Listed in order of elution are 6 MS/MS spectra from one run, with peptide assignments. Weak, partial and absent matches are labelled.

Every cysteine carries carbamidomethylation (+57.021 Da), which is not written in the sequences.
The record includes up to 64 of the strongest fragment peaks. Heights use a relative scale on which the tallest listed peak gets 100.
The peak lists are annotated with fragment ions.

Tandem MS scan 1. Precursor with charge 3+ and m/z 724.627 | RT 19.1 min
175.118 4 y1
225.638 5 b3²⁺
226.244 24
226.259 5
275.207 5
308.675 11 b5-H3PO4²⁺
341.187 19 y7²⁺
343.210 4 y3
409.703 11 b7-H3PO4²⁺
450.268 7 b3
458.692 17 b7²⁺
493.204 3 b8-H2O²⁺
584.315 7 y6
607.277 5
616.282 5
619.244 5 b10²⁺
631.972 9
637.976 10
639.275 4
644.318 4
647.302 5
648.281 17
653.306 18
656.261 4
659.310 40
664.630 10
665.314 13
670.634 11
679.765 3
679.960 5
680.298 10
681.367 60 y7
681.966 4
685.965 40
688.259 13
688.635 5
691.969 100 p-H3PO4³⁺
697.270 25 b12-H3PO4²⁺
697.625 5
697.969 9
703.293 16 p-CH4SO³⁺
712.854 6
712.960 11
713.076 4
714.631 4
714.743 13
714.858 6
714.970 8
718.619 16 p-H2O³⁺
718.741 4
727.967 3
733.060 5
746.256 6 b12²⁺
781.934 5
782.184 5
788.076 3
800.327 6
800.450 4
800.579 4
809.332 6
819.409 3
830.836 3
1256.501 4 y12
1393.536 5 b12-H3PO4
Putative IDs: {"HRRPS[+79.9663]SDSM[+15.9949]SSS[+79.9663]PPGSPAR": "60%", "HRRPS[+79.9663]SDSM[+15.9949]SS[+79.9663]SPPGSPAR": "10%", "HRRPS[+79.9663]SDS[+79.9663]M[+15.9949]SSSPPGSPAR": "10%", "HRRPSS[+79.9663]DSM[+15.9949]SSS[+79.9663]PPGSPAR": "5%"}
Same sequence; the site is what is uncertain.

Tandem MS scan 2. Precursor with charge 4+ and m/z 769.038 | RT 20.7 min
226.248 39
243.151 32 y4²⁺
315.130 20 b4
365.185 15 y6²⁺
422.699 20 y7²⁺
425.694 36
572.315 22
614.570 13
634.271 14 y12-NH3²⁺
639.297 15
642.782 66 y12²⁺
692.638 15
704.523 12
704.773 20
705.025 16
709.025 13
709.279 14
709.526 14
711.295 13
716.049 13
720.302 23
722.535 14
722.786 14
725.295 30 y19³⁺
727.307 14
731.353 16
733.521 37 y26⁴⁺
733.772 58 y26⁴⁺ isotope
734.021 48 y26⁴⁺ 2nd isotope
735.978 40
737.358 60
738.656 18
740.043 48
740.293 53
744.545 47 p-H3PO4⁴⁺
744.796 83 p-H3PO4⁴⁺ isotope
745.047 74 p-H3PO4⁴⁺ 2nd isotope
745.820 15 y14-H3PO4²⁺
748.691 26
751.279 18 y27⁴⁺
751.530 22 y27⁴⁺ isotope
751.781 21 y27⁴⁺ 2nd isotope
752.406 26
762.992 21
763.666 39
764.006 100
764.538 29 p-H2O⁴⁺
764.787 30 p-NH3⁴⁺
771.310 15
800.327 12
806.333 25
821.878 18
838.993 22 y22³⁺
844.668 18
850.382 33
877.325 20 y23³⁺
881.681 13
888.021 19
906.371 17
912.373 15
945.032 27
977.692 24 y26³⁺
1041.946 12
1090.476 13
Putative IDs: {"AAGDEDSSS[+79.9663]PHVHDHS[+79.9663]PNGGDDEDGRPR": "50%", "AAGDEDS[+79.9663]SSPHVHDHS[+79.9663]PNGGDDEDGRPR": "15%", "AAGDEDSS[+79.9663]SPHVHDHS[+79.9663]PNGGDDEDGRPR": "15%"}
Same sequence; the site is what is uncertain.

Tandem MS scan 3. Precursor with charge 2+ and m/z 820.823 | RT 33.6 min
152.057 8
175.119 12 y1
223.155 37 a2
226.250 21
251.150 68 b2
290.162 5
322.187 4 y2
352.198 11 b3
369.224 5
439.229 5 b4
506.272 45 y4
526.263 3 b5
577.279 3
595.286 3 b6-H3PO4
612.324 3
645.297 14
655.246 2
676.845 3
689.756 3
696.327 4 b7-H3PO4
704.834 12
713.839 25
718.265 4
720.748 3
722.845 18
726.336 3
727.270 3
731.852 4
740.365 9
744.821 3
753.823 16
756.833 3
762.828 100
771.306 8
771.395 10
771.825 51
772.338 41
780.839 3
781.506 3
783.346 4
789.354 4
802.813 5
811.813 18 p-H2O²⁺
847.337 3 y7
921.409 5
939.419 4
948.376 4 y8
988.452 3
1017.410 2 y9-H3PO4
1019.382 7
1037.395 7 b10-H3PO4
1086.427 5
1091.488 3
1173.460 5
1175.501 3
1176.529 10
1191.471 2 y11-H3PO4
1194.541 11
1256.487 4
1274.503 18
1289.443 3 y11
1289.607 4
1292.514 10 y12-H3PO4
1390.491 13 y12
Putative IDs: {"HLTSSS[+79.9663]TSSS[+79.9663]PSFR": "70%", "HLTSSS[+79.9663]TSS[+79.9663]SPSFR": "10%", "HLTSSS[+79.9663]TS[+79.9663]SSPSFR": "10%"}
Same sequence; the site is what is uncertain.

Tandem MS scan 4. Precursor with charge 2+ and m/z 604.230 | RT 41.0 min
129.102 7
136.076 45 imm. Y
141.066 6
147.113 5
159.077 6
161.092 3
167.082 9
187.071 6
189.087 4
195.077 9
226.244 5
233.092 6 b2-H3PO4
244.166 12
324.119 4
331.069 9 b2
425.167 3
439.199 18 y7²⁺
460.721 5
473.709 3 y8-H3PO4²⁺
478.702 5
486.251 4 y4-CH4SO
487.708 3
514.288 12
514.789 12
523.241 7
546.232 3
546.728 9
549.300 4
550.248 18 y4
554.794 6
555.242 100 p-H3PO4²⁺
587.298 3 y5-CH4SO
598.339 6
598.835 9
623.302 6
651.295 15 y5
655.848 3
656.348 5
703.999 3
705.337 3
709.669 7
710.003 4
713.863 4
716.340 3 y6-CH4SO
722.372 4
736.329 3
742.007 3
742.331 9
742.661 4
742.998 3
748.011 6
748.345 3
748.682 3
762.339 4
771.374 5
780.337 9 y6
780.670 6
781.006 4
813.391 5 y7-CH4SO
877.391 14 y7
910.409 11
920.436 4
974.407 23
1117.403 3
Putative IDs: {"YS[+79.9663]PETPM[+15.9949]MR": "99%"}
Intensity explained: 47%

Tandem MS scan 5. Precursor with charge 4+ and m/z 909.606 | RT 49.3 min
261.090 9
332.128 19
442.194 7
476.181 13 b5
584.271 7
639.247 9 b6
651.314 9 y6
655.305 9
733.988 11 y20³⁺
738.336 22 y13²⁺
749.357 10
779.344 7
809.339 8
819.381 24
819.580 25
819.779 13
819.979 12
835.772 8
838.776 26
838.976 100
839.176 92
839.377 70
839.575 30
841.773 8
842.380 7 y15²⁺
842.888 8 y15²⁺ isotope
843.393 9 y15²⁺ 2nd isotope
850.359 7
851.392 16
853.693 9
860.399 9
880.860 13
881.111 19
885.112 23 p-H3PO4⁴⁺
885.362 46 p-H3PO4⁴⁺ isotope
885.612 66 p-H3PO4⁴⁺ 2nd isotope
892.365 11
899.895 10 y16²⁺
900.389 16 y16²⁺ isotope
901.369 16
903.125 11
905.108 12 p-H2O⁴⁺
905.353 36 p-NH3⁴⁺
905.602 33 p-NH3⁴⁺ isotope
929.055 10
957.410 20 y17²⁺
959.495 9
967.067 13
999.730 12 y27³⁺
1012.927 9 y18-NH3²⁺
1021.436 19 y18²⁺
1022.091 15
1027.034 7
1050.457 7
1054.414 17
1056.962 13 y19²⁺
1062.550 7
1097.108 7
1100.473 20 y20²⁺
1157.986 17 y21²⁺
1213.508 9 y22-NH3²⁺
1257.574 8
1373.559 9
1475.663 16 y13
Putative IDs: {"MTDGAYNS[+79.9663]GTDQDSAQDDAHPEISCTHCGISSK": "60%", "MTDGAYNSGT[+79.9663]DQDSAQDDAHPEISCTHCGISSK": "25%"}
Same sequence; the site is what is uncertain.

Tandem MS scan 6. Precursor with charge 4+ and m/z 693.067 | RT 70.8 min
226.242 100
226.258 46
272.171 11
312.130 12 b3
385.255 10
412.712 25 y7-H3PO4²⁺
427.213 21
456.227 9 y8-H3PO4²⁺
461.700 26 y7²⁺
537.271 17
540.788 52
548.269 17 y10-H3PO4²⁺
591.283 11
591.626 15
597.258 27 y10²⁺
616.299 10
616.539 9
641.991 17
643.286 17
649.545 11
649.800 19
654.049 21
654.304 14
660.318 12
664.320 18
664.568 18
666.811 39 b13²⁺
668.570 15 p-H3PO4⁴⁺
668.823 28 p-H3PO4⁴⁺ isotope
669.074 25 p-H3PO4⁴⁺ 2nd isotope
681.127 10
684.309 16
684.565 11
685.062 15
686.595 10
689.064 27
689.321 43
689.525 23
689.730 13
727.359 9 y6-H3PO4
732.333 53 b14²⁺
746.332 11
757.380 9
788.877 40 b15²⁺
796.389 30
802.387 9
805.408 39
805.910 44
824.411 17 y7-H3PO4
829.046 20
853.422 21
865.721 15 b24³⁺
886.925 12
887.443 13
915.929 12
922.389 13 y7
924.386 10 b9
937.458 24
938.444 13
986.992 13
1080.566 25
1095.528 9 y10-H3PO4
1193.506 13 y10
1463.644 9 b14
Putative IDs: {"SSHVSDSSHPPTLMIPSSPQS[+79.9663]FHAR": "90%"}
Intensity explained: 31%
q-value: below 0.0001

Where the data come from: The sample was obtained from Arabidopsis thaliana. Experimental condition: strain: Col-0; genotype: wild type; material: shoot; treatment: abscisic acid (ABA); dose: 50 µM; time: 90 min; extract: phosphopeptide enrichment (HAMMOC). Proteins were proteolysed with trypsin. Recorded with HCD fragmentation (instrument: Q Exactive).